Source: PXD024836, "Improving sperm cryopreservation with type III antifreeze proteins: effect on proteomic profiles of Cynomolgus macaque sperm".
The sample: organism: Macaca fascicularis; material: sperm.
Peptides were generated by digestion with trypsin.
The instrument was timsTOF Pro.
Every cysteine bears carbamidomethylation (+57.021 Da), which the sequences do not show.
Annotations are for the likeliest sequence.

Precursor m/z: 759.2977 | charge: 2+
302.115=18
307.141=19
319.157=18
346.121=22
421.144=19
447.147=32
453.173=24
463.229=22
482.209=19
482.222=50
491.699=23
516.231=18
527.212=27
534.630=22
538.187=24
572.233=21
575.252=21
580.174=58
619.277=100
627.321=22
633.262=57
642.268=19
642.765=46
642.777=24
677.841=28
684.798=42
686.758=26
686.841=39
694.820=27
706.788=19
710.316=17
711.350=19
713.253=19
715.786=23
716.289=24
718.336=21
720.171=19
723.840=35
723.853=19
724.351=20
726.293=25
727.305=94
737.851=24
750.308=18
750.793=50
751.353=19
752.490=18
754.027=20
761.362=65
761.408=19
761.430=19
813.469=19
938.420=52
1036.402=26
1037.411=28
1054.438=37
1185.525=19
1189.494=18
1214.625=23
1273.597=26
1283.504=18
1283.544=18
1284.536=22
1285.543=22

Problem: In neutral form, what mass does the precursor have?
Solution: In daltons, 1516.581, from (m/z − 1.00728) × 2.

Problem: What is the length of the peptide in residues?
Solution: Number of residues: 13.

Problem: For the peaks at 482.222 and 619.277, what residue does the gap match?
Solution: It works out to 137.055, which fits histidine (H) (residue mass 137.059).

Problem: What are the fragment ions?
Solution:
m/z 319.157: y3
m/z 346.121: internal-TED
m/z 447.147: b4-H2O
m/z 482.222: y4
m/z 580.174: b5
m/z 619.277: y5
m/z 633.262: y11-H2O²⁺
m/z 642.268: y11²⁺
m/z 706.788: y12-H2O²⁺
m/z 715.786: y12²⁺
m/z 716.289: y12²⁺ 13C
m/z 718.336: y6
m/z 727.305: parent-CH4SO²⁺
m/z 750.308: parent-H2O²⁺
m/z 750.793: parent-NH3²⁺
m/z 938.420: y8
m/z 1036.402: b9
m/z 1037.411: b9 13C
m/z 1283.544: y11

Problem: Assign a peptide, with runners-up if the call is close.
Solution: SM(ox)TEDGYVHYGDK [90%]

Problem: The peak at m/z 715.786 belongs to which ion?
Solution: The annotation at m/z 715.786 is y12²⁺, which stands for the last 12 residues (MTEDGYVHYGDK), charge 2+.

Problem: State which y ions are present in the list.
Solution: y3, y4, y5, y6, y8, y11 and y12.

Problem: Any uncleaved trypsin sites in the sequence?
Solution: No missed sites.

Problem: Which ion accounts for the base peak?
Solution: Peak m/z 619.277 -> y5: the last 5 residues (HYGDK), charge 1+.